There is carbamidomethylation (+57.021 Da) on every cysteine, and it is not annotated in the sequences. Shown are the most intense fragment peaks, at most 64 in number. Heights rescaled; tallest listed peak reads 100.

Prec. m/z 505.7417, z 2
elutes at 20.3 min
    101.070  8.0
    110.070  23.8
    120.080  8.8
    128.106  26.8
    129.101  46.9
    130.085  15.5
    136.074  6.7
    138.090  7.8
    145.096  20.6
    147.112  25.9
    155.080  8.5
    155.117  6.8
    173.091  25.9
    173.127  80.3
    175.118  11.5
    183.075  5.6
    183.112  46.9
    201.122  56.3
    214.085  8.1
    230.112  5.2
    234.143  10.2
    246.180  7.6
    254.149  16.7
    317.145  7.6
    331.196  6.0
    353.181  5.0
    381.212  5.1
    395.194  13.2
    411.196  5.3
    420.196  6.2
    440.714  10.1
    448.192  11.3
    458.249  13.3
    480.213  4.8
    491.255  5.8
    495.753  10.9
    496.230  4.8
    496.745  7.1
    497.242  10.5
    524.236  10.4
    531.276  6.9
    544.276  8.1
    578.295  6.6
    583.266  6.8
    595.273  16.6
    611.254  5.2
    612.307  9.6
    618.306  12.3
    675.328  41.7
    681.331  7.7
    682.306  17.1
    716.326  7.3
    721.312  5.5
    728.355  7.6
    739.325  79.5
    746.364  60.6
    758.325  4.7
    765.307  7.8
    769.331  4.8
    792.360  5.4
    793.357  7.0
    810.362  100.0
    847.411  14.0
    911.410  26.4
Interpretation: VTAGSAEM(ox)TK
Probability: 99%
PTMs: oxidation on M8; Matched intensity: 71%; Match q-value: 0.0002; Protein: Ferredoxin (Fjoh_1048, A5FL38); Protein positions: 308-317; Protein's organism: Flavobacterium johnsoniae; Order not shown by the fragments: M8-T9
Peak assignments:
- y8, 810.36
- a2, 173.13
- y7, 739.33
- y8-CH4SO, 746.36
- b2, 201.12
- b2-H2O, 183.11
- y1-H2O, 129.10
- y7-CH4SO, 675.33
- y9, 911.41
- y1, 147.11
- internal TA, 173.09
- internal TA-CO, 145.10
- y6, 682.31
- b3-H2O, 254.15
- y5, 595.27
- y1-NH3, 130.09
- y9-CH4SO, 847.41
- y3, 395.19
- y6-CH4SO, 618.31
- y4, 524.24
- internal TA-H2O, 155.08
- internal TAGS, 317.15
- y5-CH4SO, 531.28
- y3-CH4SO, 331.20
- y7-H2O, 721.31
- internal TAG, 230.11

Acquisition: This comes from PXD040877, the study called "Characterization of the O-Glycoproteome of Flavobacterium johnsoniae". The sample comes from Flavobacterium johnsoniae UW101. Protease used: trypsin. The spectra were recorded on Orbitrap Fusion Lumos.